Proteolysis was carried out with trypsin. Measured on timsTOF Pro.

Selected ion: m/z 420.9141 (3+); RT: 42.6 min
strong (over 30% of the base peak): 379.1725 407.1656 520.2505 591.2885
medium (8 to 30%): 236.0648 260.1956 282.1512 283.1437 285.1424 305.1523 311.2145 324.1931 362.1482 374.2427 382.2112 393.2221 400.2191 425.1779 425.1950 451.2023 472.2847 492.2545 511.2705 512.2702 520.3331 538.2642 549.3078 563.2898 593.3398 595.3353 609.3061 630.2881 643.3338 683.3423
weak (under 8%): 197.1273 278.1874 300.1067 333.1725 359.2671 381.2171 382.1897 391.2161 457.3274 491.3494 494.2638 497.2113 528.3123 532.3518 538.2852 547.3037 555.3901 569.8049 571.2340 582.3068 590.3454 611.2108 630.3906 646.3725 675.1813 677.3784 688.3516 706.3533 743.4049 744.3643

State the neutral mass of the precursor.
M = (m/z − 1.00728) × 3 = 1259.720 Da.

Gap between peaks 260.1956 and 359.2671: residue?
The distance between the peaks is 99.0715, which fits the residue mass of valine (V), 99.0684.

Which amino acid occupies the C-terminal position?
Lysine, i.e. K.

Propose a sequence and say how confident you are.
ESAHLAPVPVLK
Confidence: very high, 98%

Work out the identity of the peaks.
260.1956 y2 | 359.2671 y3 | 555.3901 y5 | 425.1779 b4 | 538.2642 b5 | 609.3061 b6 | 305.1523 b6++ | 706.3533 b7 | 407.1656 b4-H2O | 520.2505 b5-H2O | 591.2885 b6-H2O | 688.3516 b7-H2O

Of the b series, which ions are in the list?
b4, b5, b6 and b7.